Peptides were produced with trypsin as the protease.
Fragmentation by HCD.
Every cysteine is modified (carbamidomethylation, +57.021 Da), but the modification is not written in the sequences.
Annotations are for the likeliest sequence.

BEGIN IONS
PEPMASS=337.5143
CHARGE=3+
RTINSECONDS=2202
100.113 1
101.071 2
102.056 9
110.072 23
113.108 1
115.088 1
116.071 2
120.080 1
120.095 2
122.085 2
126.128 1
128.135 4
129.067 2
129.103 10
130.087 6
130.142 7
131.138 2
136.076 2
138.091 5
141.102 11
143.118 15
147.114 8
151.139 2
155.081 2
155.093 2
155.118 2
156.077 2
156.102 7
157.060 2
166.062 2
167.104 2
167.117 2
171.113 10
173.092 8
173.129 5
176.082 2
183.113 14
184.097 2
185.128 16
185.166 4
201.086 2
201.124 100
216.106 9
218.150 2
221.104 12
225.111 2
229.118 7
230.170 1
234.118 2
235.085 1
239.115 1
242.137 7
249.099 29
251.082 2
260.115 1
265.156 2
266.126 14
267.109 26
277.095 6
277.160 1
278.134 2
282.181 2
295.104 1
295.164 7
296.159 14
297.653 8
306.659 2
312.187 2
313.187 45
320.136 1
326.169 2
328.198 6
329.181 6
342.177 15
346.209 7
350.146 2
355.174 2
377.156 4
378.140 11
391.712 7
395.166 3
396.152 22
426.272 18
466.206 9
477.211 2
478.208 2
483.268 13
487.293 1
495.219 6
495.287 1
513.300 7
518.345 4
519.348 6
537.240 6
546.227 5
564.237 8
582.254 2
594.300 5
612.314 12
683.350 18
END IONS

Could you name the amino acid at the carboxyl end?
Lysine, symbol K.

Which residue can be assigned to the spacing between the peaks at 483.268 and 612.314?
Gap: 129.046 | Match: glutamate (E) | Residue mass: 129.043

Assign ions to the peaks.
| m/z | ion |
|---|---|
| 101.071 | imm(Q) |
| 102.056 | imm(E) |
| 110.072 | imm(H) |
| 129.103 | y1-H2O |
| 130.087 | y1-NH3 |
| 147.114 | y1 |
| 201.124 | a2 |
| 218.150 | y2 |
| 229.118 | b2 |
| 242.137 | y4++ |
| 297.653 | y5-H2O++ |
| 306.659 | y5++ |
| 328.198 | y3-H2O |
| 329.181 | y3-NH3 |
| 342.177 | y6++ |
| 346.209 | y3 |
| 377.156 | int EHQ-H2O |
| 391.712 | y7++ |
| 395.166 | int EHQ |
| 466.206 | int AEHQ |
| 483.268 | y4 |
| 594.300 | y5-H2O |
| 612.314 | y5 |
| 683.350 | y6 |

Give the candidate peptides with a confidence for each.
  DLVAEHQAK (0.99)

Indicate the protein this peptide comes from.
Pseudouridylate synthase RPUSD2 (RPUSD2, Q8IZ73), residues 414 to 422.